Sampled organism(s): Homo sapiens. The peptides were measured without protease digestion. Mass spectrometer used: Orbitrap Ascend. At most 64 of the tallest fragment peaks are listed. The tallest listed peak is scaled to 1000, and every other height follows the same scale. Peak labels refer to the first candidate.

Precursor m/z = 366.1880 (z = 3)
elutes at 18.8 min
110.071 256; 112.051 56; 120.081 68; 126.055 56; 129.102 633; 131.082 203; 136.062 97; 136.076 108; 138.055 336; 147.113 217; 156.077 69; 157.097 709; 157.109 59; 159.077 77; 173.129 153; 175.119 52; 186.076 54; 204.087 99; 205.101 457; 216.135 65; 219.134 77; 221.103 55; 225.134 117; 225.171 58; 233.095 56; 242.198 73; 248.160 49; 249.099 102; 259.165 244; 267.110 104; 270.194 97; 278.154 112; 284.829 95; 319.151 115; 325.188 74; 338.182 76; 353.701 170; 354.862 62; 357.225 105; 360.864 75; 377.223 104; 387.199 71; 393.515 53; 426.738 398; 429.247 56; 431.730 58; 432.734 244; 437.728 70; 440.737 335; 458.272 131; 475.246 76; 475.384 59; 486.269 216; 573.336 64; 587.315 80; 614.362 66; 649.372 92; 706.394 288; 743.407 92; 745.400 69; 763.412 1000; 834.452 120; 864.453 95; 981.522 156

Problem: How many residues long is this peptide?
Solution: Its length is 11 residues.

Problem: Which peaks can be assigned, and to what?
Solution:
| m/z | ion |
|---|---|
| 147.113 | y1 +K |
| 278.154 | y2 +M |
| 377.223 | y3 +V |
| 649.372 | y6 +GSK |
| 325.188 | y6^2+ |
| 706.394 | y7 +G |
| 353.701 | y7^2+ |
| 763.412 | y8 +G |
| 864.453 | y9 +T |
| 432.734 | y9^2+ |
| 233.095 | b2 +TM |
| 129.102 | y1-H2O |
| 745.400 | y8-H2O |
| 205.101 | a2 |

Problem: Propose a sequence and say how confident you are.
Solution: TMTGGGSKVMK (very strong, 99%)
Probably mixed in: RISEKEHSL, 3+, precursor 366.87. Ions: y2 219.134, b2 270.194, b3 357.225, b4 486.269, b5 614.362, b6 743.407